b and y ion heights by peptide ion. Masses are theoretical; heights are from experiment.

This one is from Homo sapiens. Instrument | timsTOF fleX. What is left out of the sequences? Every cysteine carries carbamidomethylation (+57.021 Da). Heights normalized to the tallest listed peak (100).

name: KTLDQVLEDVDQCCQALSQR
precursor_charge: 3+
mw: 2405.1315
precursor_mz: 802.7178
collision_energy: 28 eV
peak_list:
  1384.695: 19  # b12
  1265.536: 10  # y10
  1256.637: 11  # b11
  1150.509: 11  # y9
  1116.517: 87  # b19++
  1042.542: 9  # b9
  1022.451: 36  # y8
  1008.972: 74  # b17++
  952.430: 28  # b16++
  927.515: 55  # b8
  916.911: 39  # b15++
  862.420: 51  # y7
  861.383: 49  # y14++
  804.841: 68  # y13++
  798.472: 62  # b7
  772.867: 79  # b13++
  740.319: 10  # y12++
  702.389: 58  # y6
  692.851: 84  # b12++
  685.388: 32  # b6
  633.272: 17  # y10++
  586.320: 27  # b5
  575.758: 100  # y9++
  574.331: 80  # y5
  571.309: 59  # b10++
  503.294: 59  # y4
  399.740: 71  # b7++
  390.210: 62  # y3
  343.198: 90  # b6++

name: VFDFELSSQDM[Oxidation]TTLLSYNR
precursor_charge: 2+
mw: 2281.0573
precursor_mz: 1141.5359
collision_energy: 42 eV
peak_list:
  1630.730: 40  # b14
  1531.706: 85  # y13
  1444.674: 42  # y12
  1357.642: 49  # y11
  1315.551: 43  # b11
  1229.583: 72  # y10
  1114.556: 17  # y9
  1053.489: 19  # b9
  967.521: 92  # y8
  925.430: 91  # b8
  866.473: 81  # y7
  838.398: 92  # b7
  765.425: 85  # y6
  751.366: 98  # b6
  652.341: 91  # y5
  638.282: 85  # b5
  539.257: 81  # y4
  452.225: 100  # y3
  362.171: 100  # b3

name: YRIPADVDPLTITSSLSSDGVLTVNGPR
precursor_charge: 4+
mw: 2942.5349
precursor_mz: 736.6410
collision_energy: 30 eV
peak_list:
  1140.605: 34  # b10
  1016.515: 61  # b19++
  930.468: 12  # b8
  915.486: 54  # b17++
  912.526: 52  # y9
  902.476: 77  # y18++
  851.952: 54  # y17++
  756.436: 57  # y7
  728.396: 65  # b13++
  716.373: 25  # b6
  643.352: 52  # y6
  621.330: 56  # b11++
  601.346: 61  # b5
  570.806: 65  # b10++
  542.305: 64  # y5
  514.264: 100  # b9++
  465.738: 53  # b8++
  443.236: 21  # y4